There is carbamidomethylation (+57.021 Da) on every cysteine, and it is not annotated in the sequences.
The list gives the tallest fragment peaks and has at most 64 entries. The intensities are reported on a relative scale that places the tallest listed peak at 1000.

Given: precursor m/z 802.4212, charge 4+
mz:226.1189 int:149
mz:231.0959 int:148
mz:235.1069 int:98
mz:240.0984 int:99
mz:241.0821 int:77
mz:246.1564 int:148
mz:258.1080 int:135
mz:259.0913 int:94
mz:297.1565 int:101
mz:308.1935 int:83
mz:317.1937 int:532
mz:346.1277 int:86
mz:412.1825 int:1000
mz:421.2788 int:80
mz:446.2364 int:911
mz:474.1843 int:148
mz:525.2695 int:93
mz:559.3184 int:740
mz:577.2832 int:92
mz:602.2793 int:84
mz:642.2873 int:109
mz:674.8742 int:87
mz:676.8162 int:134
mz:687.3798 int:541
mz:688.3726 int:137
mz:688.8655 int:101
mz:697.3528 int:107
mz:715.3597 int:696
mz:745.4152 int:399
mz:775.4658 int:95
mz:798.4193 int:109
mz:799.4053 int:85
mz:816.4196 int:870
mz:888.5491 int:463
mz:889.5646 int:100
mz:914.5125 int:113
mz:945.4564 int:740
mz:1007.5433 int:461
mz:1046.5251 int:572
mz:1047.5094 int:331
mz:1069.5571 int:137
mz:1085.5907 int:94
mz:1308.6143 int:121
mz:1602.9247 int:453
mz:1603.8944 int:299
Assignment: SEEQKLPKEPPILLPGAADFTEEQIEAAR
Assignment confidence: secure, 99%
Modified residues: none; Formula: C142H228N36O48; Theoretical neutral mass: 3205.6507 Da; Explained intensity: 82%; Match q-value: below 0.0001; From protein: Probable GTP-binding protein EngB (engB, B8H1E7); Position in protein: 2-30; Species: Caulobacter vibrioides; Neutral mass: 3205.656 Da
Interpreted peaks:
226.1189,int PGA
231.0959,int TE
240.0984,int EQ-H2O
241.0821,int EE-H2O
246.1564,y2
258.1080,int EQ
259.0913,int EE
297.1565,int PGAA
317.1937,y3
346.1277,b3
412.1825,int PGAAD
421.2788,int PPIL
446.2364,y4
474.1843,b4
559.3184,y5
602.2793,b5
687.3798,y6
688.8655,b12++
697.3528,b6-H2O
715.3597,b6
745.4152,b13++
798.4193,y7-H2O
799.4053,y7-NH3
816.4196,y7
914.5125,b17++
945.4564,y8
1007.5433,b19++
1046.5251,y9
1069.5571,b9
1308.6143,y11
1602.9247,b14

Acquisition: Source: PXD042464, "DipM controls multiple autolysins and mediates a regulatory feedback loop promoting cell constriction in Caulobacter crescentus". The analysed material came from Caulobacter vibrioides. The study maps protein interaction partners of the cell-division regulator DipM and its autolysin targets in Caulobacter crescentus by crosslinking co-immunoprecipitation and mass spectrometry. These runs belong to the SdpA-FLAG bait experiment, in which the FLAG-tagged lytic transglycosylase SdpA is compared with an untagged SdpA control strain. Formaldehyde-crosslinked cells grown in M2G with xylose were lysed (French press, Triton X-100), anti-FLAG magnetic bead pull-down, on-bead trypsin digestion, C18 cleanup, LC-MS/MS on Q Exactive Plus. Sample conditions: strain: NA1000 derivative; material: cells; extract: anti-FLAG co-immunoprecipitation after formaldehyde crosslinking. The enzyme used for digestion was trypsin. Instrument: Q Exactive Plus, HCD.